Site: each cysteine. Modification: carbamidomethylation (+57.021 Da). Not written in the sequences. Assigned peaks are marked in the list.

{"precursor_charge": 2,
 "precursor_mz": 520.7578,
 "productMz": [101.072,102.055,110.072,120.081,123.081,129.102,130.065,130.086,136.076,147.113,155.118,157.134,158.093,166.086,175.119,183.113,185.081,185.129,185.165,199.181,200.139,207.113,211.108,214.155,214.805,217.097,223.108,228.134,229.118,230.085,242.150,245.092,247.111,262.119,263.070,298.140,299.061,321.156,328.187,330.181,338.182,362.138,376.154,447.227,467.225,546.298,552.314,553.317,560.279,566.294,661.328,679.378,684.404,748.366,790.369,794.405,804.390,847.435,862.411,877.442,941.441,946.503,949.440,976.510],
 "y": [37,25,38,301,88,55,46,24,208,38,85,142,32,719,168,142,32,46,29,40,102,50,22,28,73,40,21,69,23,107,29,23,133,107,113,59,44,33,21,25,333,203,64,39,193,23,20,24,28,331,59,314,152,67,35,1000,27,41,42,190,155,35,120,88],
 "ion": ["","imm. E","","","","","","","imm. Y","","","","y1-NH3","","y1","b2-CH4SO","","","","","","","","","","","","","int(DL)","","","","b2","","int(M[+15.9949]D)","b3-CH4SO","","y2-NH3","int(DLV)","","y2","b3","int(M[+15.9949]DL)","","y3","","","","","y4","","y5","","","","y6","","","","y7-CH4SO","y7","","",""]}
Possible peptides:
  VM[+15.9949]DLVEYR (very strong)
PTMs: oxidation on M2; Theoretical neutral mass: 1039.5008 Da; Precursor error: +0.2 ppm; Bonds covered: 7 of 7; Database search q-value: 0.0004; Precursor neutral mass: 1039.501 Da; Order not shown by the fragments: none

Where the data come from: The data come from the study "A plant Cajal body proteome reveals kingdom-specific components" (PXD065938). Material from Nicotiana benthamiana was analysed. Formaldehyde-fixed leaves; FANS then FAPS of CoilinA-GFP particles, ultracentrifugation; or TurboID biotin labelling with streptavidin enrichment. SDS-PAGE in-gel digestion, C18 StageTips; nanoLC-MS/MS on Exploris 480 (top20 HCD) or Q Exactive HF (top7). The sample: material: leaf; extract: streptavidin-enriched biotinylated proteins; treatment: biotin labelling; method: Q Exactive HF, top7; pooled peak list. Digested with trypsin. Where isotope peaks gave a fragment's charge, it was converted to its singly charged m/z.